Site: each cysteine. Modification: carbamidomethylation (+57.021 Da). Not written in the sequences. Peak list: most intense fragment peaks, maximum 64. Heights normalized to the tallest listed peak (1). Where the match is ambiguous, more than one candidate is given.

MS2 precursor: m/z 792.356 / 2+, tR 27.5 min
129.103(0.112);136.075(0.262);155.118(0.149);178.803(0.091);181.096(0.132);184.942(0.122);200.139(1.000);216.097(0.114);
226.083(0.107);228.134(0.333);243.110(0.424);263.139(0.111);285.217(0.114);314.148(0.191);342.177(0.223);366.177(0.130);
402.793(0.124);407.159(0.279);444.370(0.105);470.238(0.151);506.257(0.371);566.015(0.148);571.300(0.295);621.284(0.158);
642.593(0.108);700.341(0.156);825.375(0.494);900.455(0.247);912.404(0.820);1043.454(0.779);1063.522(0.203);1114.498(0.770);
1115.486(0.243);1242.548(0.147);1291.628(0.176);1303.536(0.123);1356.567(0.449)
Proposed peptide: NINQAMSGFDSNSAK
Confidence in the match: 0.99
Lower-ranked matches: none in contention
Calculated monoisotopic mass: 1582.7046 Da
Explained intensity: 67%
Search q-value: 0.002
Residues the ladder does not order: N1-I2, G8-F9, S11-K15
Fragment matches: y1-H2O (129.103), a2 (200.139), b2 (228.134), internal NQ (243.110), internal NQA (314.148), b3 (342.177), internal SGFD (407.159), b4 (470.238), y5 (506.257), y6 (621.284), y8 (825.375), y9 (912.404), y10 (1043.454), y11 (1114.498), y12 (1242.548), y13 (1356.567)

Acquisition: The enzyme used for digestion was trypsin. The mass spectrometer used was Q Exactive HF, with HCD as the fragmentation method.